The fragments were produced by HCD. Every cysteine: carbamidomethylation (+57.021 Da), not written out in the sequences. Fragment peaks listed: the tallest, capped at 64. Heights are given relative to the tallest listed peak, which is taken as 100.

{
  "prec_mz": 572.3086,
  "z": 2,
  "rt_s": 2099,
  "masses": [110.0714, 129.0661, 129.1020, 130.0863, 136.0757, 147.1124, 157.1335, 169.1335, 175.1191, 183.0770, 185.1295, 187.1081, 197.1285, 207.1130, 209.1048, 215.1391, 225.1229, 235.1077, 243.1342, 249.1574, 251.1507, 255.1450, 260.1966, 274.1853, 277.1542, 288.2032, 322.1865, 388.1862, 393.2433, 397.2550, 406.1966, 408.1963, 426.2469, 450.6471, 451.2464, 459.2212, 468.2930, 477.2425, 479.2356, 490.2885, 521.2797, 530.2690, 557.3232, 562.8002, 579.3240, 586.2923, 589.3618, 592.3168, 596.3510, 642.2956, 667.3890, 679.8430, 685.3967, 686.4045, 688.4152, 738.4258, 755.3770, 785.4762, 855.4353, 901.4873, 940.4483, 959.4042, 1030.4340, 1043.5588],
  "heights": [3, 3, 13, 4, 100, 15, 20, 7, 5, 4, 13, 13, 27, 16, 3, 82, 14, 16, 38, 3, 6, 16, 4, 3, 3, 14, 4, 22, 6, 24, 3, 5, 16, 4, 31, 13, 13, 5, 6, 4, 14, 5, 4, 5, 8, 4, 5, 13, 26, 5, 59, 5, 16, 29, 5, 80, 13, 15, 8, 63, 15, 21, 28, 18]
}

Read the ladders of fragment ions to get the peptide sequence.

A precursor at m/z 572.3086 with charge 2+ means a neutral mass of 1142.603 Da.

y series | from C-terminus | start H2O + H+ (19.018):
y1 147.1124: +128.0946 = K
y2 260.1966: +113.0842 = L/I
y3 397.2550: +137.0584 = H
y4 468.2930: +71.0380 = A
y5 596.3510: +128.0580 = Q
y6 667.3890: +71.0380 = A
y7 738.4258: +71.0368 = A
y8 901.4873: +163.0615 = Y
From the final y ion to the whole peptide (MH+): 242.12 = a gap, perhaps E + L/I, or K + N

b series read N-terminus first; origin at a proton (1.007):
b2 243.1342: +242.1269 = a gap, perhaps E + L/I, or K + N
b3 406.1966: +163.0624 = Y

Sequence with mass gaps: [gap 242.1269]YAAQAHLK. Each L may be isoleucine.

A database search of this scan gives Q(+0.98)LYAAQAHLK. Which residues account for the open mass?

- Q(+0.98)L: calculated 242.127, observed 242.1269
Its calculated mass is 1142.608 Da, and the precursor gives 1142.603.

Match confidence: fairly confident
Peak assignments: 136.0757: imm. Y; 215.1391: a2; 738.4258: y7; 901.4873: y8; 667.3890: y6; 243.1342: b2; 451.2464: y8²⁺; 596.3510: y5; 397.2550: y3; 388.1862: b3-H2O; 207.1130: internal YA-CO; 235.1077: internal YA; 147.1124: y1; 225.1229: b2-H2O; 129.1020: y1-H2O; 459.2212: b4-H2O; 468.2930: y4; 579.3240: y5-NH3; 251.1507: internal HL; 408.1963: internal AQAH; 130.0863: y1-NH3; 260.1966: y2; 322.1865: internal AHL; 209.1048: internal AH; 277.1542: internal LY; 406.1966: b3; 110.0714: imm. H; 249.1574: internal LY-CO